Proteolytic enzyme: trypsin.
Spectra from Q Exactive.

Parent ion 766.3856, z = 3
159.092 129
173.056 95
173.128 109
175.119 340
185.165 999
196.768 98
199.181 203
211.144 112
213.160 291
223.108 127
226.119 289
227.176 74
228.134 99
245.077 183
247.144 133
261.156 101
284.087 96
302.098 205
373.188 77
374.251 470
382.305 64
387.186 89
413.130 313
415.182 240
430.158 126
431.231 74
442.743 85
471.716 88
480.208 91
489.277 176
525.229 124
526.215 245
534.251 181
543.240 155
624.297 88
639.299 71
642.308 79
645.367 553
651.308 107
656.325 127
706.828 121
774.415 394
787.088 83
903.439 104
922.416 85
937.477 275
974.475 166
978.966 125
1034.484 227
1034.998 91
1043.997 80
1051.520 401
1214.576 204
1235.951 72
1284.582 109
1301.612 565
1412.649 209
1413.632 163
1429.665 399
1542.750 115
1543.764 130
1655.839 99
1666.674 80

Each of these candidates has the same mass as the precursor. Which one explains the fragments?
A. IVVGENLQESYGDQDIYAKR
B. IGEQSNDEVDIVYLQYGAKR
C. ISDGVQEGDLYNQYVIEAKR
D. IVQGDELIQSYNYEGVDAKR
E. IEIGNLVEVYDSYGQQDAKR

Choose D, IVQGDELIQSYNYEGVDAKR.

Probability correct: 99%
Assigned peaks: 175.12 (y1); 374.25 (y3); 489.28 (y4); 645.37 (y6); 774.42 (y7); 937.48 (y8); 1051.52 (y9); 1214.58 (y10); 1301.61 (y11); 651.31 (y11++); 1429.67 (y12); 1542.75 (y13); 1655.84 (y14); 978.97 (y17++); 213.16 (b2); 642.31 (b6); 1034.48 (y9-NH3); 1284.58 (y11-NH3); 1412.65 (y12-NH3); 706.83 (y12-NH3++); 624.30 (b6-H2O); 185.17 (a2); 173.06 (int GD); 199.18 (int LI-CO); 227.18 (int LI); 228.13 (int VQ); 245.08 (int DE); 284.09 (int GDE-H2O); 302.10 (int GDE); 415.18 (int GDEL); 430.16 (int QGDE); 1543.76 (y13 M+1)